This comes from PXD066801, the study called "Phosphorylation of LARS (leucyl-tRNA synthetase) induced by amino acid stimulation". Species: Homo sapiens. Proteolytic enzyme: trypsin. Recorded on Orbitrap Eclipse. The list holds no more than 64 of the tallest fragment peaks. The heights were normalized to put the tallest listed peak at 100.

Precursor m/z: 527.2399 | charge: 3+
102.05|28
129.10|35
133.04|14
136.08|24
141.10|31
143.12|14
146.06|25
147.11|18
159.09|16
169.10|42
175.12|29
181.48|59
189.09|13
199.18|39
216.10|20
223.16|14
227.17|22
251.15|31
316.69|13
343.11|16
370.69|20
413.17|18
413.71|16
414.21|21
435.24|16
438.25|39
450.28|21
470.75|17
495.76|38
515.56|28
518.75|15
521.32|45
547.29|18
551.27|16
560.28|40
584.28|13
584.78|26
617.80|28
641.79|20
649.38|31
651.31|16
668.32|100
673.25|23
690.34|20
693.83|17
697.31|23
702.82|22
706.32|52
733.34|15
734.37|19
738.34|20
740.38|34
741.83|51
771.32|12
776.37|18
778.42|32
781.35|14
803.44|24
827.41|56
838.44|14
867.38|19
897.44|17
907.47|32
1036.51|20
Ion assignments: 175.12 (y1 +R), 450.28 (y3 +FK), 521.32 (y4 +A), 649.38 (y5 +Q), 778.42 (y6 +E), 907.47 (y7 +E), 1036.51 (y8 +E), 518.75 (y8(2+)), 584.28 (y9(2+) +M), 641.79 (y10(2+) +D), 706.32 (y11(2+) +E), 741.83 (y12(2+) +A), 169.10 (b2 +PA), 413.17 (b4 +ED), 673.25 (b6 +ME), 697.31 (y11-H2O(2+)), 141.10 (a2), 102.05 (imm E)
Interpretation: PAEDMEEEQAFKR [99%]
Mods: none | Monoisotopic mass: 1578.6984 Da | Mass error: -0.3 ppm | Backbone bonds with an ion: 11 of 12 | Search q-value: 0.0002 | Organism: Homo sapiens | Measured neutral mass: 1578.698 Da | Stretches of unproven order: F11-K12